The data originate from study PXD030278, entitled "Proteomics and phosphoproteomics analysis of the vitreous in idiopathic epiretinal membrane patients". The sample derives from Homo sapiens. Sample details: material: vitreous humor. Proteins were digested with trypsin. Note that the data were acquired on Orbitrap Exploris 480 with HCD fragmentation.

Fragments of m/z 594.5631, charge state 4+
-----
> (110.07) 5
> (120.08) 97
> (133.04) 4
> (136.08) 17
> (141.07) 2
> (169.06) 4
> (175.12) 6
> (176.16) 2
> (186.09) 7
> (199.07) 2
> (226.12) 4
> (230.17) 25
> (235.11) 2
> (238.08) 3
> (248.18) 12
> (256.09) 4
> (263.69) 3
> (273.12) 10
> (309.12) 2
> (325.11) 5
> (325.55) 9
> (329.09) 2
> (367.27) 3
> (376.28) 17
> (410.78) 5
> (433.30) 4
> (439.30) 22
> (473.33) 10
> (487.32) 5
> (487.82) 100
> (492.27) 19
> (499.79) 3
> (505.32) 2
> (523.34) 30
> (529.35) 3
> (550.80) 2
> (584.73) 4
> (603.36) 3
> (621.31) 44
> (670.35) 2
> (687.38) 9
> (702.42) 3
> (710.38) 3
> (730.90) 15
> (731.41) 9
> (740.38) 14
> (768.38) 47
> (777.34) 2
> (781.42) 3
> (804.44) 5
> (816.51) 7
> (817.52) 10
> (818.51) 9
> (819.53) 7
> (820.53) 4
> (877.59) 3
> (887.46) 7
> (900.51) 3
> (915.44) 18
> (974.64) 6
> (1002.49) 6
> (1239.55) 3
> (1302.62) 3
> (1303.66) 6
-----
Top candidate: (tmt)-FDEFFSE(-h2o)GC(cam)APGSK(tmt)K(tmt) 0.85
Modifications: a TMT 6/10/11-plex tag on the N-terminus, dehydration on E7, carbamidomethylation on C9, a TMT 6/10/11-plex tag on K14 and a TMT 6/10/11-plex tag on K15
Calculated mass: 2374.2236 Da
Mass error: -0.1 ppm
Protein match: Serotransferrin (TF, P02787)
Organism: Homo sapiens
Precursor neutral mass: 2374.223 Da
Explained peaks:
* 120.08 = immonium F
* 133.04 = immonium C(cam)
* 141.07 = int E(-h2o)G-CO
* 169.06 = int E(-h2o)G
* 199.07 = int SE(-h2o)
* 226.12 = int APG
* 230.17 = cleaved tag
* 235.11 = int FS
* 238.08 = int SE(-h2o)G-H2O
* 256.09 = int SE(-h2o)G
* 325.55 = y5+++
* 329.09 = int E(-h2o)GC(cam)
* 367.27 = y2++
* 376.28 = y1
* 410.78 = y3++
* 439.30 = y4++
* 487.82 = y5++
* 492.27 = b2
* 523.34 = y6++
* 603.36 = y7++
* 621.31 = b3
* 687.38 = y9++
* 730.90 = y10++
* 740.38 = a4
* 768.38 = b4
* 804.44 = y11++
* 877.59 = y4
* 887.46 = a5
* 915.44 = b5
* 974.64 = y5